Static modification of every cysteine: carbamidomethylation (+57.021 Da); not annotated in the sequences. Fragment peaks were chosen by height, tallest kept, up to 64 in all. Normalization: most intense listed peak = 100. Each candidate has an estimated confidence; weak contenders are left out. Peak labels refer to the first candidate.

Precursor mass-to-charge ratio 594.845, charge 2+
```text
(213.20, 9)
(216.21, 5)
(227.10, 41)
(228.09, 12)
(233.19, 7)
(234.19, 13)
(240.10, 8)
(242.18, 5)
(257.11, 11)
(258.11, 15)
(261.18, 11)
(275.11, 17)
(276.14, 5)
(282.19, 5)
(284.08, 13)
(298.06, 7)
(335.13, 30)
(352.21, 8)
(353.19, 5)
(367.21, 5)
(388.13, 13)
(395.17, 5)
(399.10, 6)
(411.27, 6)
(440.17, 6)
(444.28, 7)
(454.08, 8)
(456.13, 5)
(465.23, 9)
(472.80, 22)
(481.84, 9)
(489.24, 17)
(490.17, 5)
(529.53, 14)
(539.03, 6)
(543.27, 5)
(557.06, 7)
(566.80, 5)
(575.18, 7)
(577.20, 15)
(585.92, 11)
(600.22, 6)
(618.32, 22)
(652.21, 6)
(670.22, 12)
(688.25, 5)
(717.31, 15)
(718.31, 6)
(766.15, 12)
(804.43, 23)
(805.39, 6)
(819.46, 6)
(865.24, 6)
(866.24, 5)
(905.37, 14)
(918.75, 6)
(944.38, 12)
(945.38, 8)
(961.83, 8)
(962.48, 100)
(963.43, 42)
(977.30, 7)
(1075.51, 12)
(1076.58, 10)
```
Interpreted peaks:
275.11 → y2 +QK
388.13 → y3 +I
489.24 → y4 +T
618.32 → y5 +E
717.31 → y6 +V
804.43 → y7 +S
905.37 → y8 +T
962.48 → y9 +G
481.84 → y9^2
1075.51 → y10 +L
227.10 → b2 +LL
284.08 → b3 +G
257.11 → y2-18
258.11 → y2-17
600.22 → y5-18
944.38 → y9-18
472.80 → y9-18^2
367.21 → b4-18
543.27 → a6
585.92 → prec-18^2
490.17 → y4+i
718.31 → y6+i
805.39 → y7+i
963.43 → y9+i
1076.58 → y10+i
Best candidate: LLGTSVETIQK
Probability correct: 0.99
Molecular formula: C52H93N13O18
Calculated monoisotopic mass: 1187.6762 Da
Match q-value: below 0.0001
Protein's organism: Bacillus subtilis
Neutral mass: 1187.675 Da
Stretches of unproven order: Q10-K11

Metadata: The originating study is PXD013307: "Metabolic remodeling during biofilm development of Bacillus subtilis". Source organism: Bacillus subtilis subsp. subtilis NCIB 3610 = ATCC 6051 = DSM 10. Conditions of this sample: strain: NCIB 3610; material: pellicle biofilm cells; time: 32 h. The protease here was trypsin. Peptides were fragmented with HCD. Fragment m/z values are accurate only to about 0.5.